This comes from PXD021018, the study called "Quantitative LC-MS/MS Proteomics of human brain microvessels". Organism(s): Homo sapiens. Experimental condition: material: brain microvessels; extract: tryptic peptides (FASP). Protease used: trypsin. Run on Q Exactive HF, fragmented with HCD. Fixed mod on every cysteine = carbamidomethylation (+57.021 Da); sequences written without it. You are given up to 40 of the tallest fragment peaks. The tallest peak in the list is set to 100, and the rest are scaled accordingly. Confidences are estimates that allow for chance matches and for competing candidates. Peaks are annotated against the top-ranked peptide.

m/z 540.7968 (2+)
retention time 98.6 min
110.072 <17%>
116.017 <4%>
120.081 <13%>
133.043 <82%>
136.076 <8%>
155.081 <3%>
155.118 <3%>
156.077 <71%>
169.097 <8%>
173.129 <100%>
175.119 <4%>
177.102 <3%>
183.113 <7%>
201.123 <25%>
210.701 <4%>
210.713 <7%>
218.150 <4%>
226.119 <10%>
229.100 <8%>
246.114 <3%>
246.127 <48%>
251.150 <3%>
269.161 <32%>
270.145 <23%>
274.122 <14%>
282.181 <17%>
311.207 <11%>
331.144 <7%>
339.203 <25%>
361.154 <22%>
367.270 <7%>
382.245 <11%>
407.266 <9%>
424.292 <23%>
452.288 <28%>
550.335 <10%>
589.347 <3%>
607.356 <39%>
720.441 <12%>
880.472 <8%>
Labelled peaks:
  156.077 y1
  269.161 y2
  382.245 y3
  550.335 y5
  607.356 y6
  720.441 y7
  880.472 y8
  201.123 b2
  361.154 b3
  251.150 y2-18
  183.113 b2-18
  173.129 a2
  155.081 int GP
  169.097 int PA
  226.119 int GPA
  246.127 int LC-28
  274.122 int LC
  282.181 int PAL
  331.144 int CLG
  339.203 int LGPA
  110.072 imm H
  133.043 imm C(cam)
Top candidate: SLCLGPALIH - confident, 99%
Modified residues: only the fixed ones; Elemental formula: C48H81N13O13S; Intensity explained: 77%; Bonds covered: 7 of 9; From protein: Succinate dehydrogenase cytochrome b560 subunit, mitochondrial (SDHC, Q99643); Taxon: Homo sapiens; Precursor neutral mass: 1079.579 Da